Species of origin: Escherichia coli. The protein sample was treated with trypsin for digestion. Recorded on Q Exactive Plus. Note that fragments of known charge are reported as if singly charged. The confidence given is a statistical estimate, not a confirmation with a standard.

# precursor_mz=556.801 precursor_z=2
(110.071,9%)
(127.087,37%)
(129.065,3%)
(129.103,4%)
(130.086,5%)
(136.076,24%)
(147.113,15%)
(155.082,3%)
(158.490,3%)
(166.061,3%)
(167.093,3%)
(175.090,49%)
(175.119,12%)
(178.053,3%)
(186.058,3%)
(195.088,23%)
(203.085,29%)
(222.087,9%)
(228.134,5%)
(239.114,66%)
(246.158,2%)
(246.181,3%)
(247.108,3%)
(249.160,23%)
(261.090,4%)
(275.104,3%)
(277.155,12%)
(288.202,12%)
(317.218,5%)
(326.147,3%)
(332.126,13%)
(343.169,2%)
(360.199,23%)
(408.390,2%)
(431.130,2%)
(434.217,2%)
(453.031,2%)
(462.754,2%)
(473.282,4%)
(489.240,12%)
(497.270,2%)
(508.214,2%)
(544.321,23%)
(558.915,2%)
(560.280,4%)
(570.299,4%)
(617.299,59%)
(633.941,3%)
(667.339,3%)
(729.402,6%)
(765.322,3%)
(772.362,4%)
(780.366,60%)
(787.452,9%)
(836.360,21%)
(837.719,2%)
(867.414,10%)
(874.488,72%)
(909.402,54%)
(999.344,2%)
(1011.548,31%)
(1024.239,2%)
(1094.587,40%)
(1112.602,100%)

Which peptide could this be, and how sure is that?
1) THSEVLEAVK: confident, 99%

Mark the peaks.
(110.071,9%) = Imm-H
(127.087,37%) = n/a
(129.065,3%) = n/a
(129.103,4%) = y1-H2O
(130.086,5%) = y1-NH3
(136.076,24%) = n/a
(147.113,15%) = y1
(155.082,3%) = n/a
(158.490,3%) = n/a
(166.061,3%) = n/a
(167.093,3%) = n/a
(175.090,49%) = n/a
(175.119,12%) = n/a
(178.053,3%) = n/a
(186.058,3%) = n/a
(195.088,23%) = n/a
(203.085,29%) = n/a
(222.087,9%) = n/a
(228.134,5%) = n/a
(239.114,66%) = b2
(246.158,2%) = n/a
(246.181,3%) = y2
(247.108,3%) = n/a
(249.160,23%) = n/a
(261.090,4%) = n/a
(275.104,3%) = n/a
(277.155,12%) = n/a
(288.202,12%) = n/a
(317.218,5%) = y3
(326.147,3%) = b3
(332.126,13%) = n/a
(343.169,2%) = n/a
(360.199,23%) = n/a
(408.390,2%) = n/a
(431.130,2%) = n/a
(434.217,2%) = b8(2+)
(453.031,2%) = n/a
(462.754,2%) = n/a
(473.282,4%) = n/a
(489.240,12%) = n/a
(497.270,2%) = y9-H2O(2+)
(508.214,2%) = n/a
(544.321,23%) = n/a
(558.915,2%) = n/a
(560.280,4%) = n/a
(570.299,4%) = n/a
(617.299,59%) = n/a
(633.941,3%) = n/a
(667.339,3%) = b6
(729.402,6%) = n/a
(765.322,3%) = n/a
(772.362,4%) = n/a
(780.366,60%) = n/a
(787.452,9%) = y7
(836.360,21%) = n/a
(837.719,2%) = n/a
(867.414,10%) = b8
(874.488,72%) = y8
(909.402,54%) = n/a
(999.344,2%) = n/a
(1011.548,31%) = y9
(1024.239,2%) = n/a
(1094.587,40%) = n/a
(1112.602,100%) = n/a